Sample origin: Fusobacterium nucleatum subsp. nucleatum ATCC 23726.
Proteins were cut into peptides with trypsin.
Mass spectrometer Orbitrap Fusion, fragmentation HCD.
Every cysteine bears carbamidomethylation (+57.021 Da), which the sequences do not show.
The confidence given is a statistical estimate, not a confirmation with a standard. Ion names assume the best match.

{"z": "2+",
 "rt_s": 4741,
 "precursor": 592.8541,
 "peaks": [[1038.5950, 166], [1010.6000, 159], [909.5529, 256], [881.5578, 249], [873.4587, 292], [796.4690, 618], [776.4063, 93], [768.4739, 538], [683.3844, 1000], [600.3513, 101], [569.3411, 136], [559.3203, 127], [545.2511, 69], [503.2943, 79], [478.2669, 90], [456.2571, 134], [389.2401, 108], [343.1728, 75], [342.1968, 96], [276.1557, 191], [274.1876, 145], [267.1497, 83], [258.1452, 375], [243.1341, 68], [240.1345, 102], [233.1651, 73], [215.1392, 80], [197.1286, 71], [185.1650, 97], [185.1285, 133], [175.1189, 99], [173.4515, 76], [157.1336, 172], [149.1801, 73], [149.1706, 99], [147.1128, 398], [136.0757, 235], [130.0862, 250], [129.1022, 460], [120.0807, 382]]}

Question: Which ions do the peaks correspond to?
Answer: 129.1022 is y1-H2O, 130.0862 is y1-NH3, 147.1128 is y1, 215.1392 is int(LE-CO), 243.1341 is int(LE), 258.1452 is y2-H2O, 276.1557 is y2, 342.1968 is b6++, 343.1728 is b3, 389.2401 is y3, 456.2571 is b4, 569.3411 is b5, 683.3844 is b6, 768.4739 is a7, 796.4690 is b7, 881.5578 is a8, 909.5529 is b8, 1010.6000 is a9, 1038.5950 is b9

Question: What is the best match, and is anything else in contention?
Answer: ARDIINILEK (high)